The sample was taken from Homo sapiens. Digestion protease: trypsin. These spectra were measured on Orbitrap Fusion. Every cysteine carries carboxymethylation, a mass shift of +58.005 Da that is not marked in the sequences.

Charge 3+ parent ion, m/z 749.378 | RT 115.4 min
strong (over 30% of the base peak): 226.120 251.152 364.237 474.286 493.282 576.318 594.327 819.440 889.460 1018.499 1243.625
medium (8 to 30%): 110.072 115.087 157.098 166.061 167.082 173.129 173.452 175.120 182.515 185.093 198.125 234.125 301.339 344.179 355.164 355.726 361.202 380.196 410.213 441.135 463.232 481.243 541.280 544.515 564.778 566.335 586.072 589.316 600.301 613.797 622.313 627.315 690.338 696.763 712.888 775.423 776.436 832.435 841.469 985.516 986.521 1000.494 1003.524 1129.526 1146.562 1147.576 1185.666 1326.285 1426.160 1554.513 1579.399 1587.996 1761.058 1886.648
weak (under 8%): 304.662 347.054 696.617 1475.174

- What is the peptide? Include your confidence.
  * LHLETPQPSPQEGGSVDIWR, almost certain, 99%

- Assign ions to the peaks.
  110.07 imm(H) | 157.10 PS-CO internal | 167.08 PS-H2O internal | 175.12 y1 | 185.09 PS internal | 198.13 PQ-CO internal | 226.12 PQ internal | 251.15 b2 | 344.18 y2-NH3 | 355.16 PQE internal | 361.20 y2 | 364.24 b3 | 380.20 HLE internal | 474.29 y3 | 481.24 HLET internal | 493.28 b4 | 564.78 y10-H2O 2+ | 566.34 a5 | 576.32 b5-H2O | 589.32 y4 | 594.33 b5 | 613.80 y11-NH3 2+ | 622.31 y11 2+ | 775.42 y6 | 819.44 b7 | 832.44 y7 | 889.46 y8 | 985.52 b9-H2O | 986.52 b9-NH3 | 1000.49 y9-H2O | 1003.52 b9 | 1018.50 y9 | 1129.53 y10-NH3 | 1146.56 y10 | 1243.63 y11

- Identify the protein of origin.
  Cdc42 effector protein 2 (CDC42EP2, O14613), residues 133 to 152.